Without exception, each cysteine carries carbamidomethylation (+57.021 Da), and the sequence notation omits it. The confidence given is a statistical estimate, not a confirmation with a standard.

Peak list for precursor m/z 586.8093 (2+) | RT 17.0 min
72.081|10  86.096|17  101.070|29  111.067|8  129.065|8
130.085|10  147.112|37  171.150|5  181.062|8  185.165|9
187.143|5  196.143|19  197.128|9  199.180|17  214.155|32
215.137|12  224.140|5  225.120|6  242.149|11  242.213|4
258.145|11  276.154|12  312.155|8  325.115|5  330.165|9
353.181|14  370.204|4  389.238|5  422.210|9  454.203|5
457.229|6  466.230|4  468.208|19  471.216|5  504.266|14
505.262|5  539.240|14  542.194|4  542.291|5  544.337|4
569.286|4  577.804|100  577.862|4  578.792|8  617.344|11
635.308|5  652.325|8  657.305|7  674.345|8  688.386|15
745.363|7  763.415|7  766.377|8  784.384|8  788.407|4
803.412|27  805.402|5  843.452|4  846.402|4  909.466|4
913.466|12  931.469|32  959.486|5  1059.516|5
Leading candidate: QIQDAIDLEK
Certainty: near certain, 99%
Chemical formula: C50H85N13O19
Intensity explained: 64%
Bonds covered: 8 of 9
Measured neutral mass: 1171.604 Da
Order not shown by the fragments: Q1-I2
Annotated peaks: [(147.112, "y1"), (276.154, "y2"), (389.238, "y3"), (504.266, "y4"), (617.344, "y5"), (688.386, "y6"), (803.412, "y7"), (931.469, "y8"), (242.149, "b2"), (370.204, "b3"), (784.384, "b7"), (130.085, "y1-17"), (258.145, "y2-18"), (913.466, "y8-18"), (457.229, "y8-18(2+)"), (224.140, "b2-18"), (225.120, "b2-17"), (353.181, "b3-17"), (468.208, "b4-17"), (539.240, "b5-17"), (652.325, "b6-17"), (766.377, "b7-18"), (101.070, "a1"), (214.155, "a2"), (577.804, "precursor-18(2+)"), (86.096, "immonium L/I")]

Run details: Sampled organism(s): Equus caballus. Conditions of this sample: material: spermatozoa; method: reversed-phase UHPLC, positive ESI, Q-TOF, auto MS/MS, label-free. The enzyme used for digestion was trypsin. Fragmentation by CID.